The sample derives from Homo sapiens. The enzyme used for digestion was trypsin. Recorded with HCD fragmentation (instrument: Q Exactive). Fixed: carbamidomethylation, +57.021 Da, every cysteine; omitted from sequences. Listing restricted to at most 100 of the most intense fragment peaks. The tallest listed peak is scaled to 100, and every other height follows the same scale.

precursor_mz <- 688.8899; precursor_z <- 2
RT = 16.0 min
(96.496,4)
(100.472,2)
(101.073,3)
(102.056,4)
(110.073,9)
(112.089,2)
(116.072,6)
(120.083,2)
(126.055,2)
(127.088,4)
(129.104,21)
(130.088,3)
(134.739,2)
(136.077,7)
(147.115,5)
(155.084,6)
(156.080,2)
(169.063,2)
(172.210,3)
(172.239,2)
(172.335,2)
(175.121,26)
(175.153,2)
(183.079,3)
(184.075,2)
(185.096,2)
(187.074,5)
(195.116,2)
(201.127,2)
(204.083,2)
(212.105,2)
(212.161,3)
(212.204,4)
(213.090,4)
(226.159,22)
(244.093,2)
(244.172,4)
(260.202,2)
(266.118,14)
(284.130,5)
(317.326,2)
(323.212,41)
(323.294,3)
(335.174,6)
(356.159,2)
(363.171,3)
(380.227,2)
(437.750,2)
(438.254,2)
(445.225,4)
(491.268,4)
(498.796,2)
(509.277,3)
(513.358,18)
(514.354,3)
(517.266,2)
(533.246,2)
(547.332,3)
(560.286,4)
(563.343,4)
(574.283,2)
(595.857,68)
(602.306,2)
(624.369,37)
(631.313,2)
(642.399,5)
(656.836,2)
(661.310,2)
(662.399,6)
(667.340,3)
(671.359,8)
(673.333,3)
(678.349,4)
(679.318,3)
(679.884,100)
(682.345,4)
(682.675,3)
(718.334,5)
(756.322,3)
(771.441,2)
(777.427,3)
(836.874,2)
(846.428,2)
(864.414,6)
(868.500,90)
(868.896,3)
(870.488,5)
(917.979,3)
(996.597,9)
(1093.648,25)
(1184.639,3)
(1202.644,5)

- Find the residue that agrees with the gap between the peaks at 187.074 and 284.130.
  Gap of 97.056 observed, consistent with residue mass 97.053 for proline (P).

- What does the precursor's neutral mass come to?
  1375.765 Da, i.e. (m/z − 1.00728) × 2.

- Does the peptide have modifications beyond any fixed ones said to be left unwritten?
  No, none.

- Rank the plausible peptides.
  {"EGPPKPEEPLKR": 0.99}

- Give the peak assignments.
  - y1, 175.121
- y4, 513.358
- y5, 642.399
- y6, 771.441
- y7, 868.500
- y8, 996.597
- y8++, 498.796
- y9, 1093.648
- y9++, 547.332
- y10++, 595.857
- y11++, 624.369
- b2, 187.074
- b3, 284.130
- b5, 509.277
- b8, 864.414
- b11, 1202.644
- b2-H2O, 169.063
- b3-H2O, 266.118
- b4-H2O, 363.171
- b5-H2O, 491.268
- b11-H2O, 1184.639
- a1, 102.056
- p-H2O++, 679.884
- int(GP-CO), 127.088
- int(GP), 155.084
- int(PP), 195.116
- int(PK), 226.159
- int(PPK), 323.212
- immonium R-NH3, 112.089

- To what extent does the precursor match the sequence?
  Taking 688.8803 as the calculated m/z, the error equals +14.0 ppm.